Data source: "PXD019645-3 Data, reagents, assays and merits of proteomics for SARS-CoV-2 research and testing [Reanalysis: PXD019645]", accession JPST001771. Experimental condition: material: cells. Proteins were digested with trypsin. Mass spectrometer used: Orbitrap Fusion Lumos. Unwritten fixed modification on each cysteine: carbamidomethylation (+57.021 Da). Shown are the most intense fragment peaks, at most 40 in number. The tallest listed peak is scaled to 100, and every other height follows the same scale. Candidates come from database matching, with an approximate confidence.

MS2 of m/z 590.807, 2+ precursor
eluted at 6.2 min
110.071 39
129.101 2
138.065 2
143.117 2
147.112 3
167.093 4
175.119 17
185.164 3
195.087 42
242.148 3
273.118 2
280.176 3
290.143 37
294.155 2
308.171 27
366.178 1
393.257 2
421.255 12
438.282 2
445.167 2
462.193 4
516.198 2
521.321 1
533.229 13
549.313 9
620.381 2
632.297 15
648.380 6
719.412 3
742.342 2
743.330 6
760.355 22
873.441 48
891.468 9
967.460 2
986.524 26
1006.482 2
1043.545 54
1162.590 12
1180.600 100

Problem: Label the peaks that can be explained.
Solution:
175.119	y1 +R
290.143	y2 +D
462.193	y4 +GD
533.229	y5 +A
632.297	y6 +V
760.355	y7 +Q
873.441	y8 +L
986.524	y9 +I
1043.545	y10 +G
195.087	b2 +HG
308.171	b3 +I
421.255	b4 +L
549.313	b5 +Q
648.380	b6 +V
719.412	b7 +A
891.468	b9 +GD
273.118	y2-17
445.167	y4-17
516.198	y5-17
742.342	y7-18
743.330	y7-17
167.093	a2
280.176	a3
393.257	a4
521.321	a5
1180.600	prec
242.148	internal LQ
110.071	Imm-H

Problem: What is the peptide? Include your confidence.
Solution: HGILQVAGDDR, 99%

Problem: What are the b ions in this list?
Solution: b2, b3, b4, b5, b6, b7 and b9.